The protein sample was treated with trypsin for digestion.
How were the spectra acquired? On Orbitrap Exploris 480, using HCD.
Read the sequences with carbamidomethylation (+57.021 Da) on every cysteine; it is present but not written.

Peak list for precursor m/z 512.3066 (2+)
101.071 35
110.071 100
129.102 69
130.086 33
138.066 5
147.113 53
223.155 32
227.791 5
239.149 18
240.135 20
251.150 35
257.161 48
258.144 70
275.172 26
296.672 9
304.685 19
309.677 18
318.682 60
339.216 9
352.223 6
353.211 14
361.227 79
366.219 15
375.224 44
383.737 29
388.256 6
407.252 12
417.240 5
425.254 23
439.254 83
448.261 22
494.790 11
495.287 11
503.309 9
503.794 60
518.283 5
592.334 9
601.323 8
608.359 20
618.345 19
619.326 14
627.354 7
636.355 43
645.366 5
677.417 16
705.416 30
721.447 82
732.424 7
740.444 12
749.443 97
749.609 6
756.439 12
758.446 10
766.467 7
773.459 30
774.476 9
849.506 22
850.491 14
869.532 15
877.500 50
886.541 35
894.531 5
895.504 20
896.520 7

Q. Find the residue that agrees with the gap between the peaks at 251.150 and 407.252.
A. For a gap of 156.102, the match is arginine (R), with residue mass 156.101.

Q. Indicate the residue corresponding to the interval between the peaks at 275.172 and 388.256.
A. Difference 113.084, in line with leucine or isoleucine (L/I) (residue mass 113.084).

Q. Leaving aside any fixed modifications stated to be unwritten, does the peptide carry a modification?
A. No reportable modification.

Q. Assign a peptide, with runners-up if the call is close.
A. HLRQTIQK (firm, 99%)

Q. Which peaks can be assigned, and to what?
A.
imm. H: 110.071
b6: 749.443
b7++: 439.254
a6: 721.447
y2-NH3: 258.144
y1-H2O: 129.102
prec-NH3++: 503.794
b5++: 318.682
y1: 147.113
b7: 877.500
y2-H2O: 257.161
b6++: 375.224
b5: 636.355
imm. Q: 101.071
y7: 886.541
b2: 251.150
y1-NH3: 130.086
a2: 223.155
y6: 773.459
y2: 275.172
a7: 849.506
a5: 608.359
b5-H2O: 618.345
b5-H2O++: 309.677
b6-H2O++: 366.219
b5-NH3: 619.326
y6-NH3: 756.439
b3: 407.252
y3: 388.256
b4-NH3: 518.283

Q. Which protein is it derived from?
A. Myosin-binding protein C, cardiac-type (Mybpc3, O70468), residues 974 to 981.

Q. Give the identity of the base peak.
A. The identity of the m/z 110.071 peak is imm. H: the immonium ion of histidine.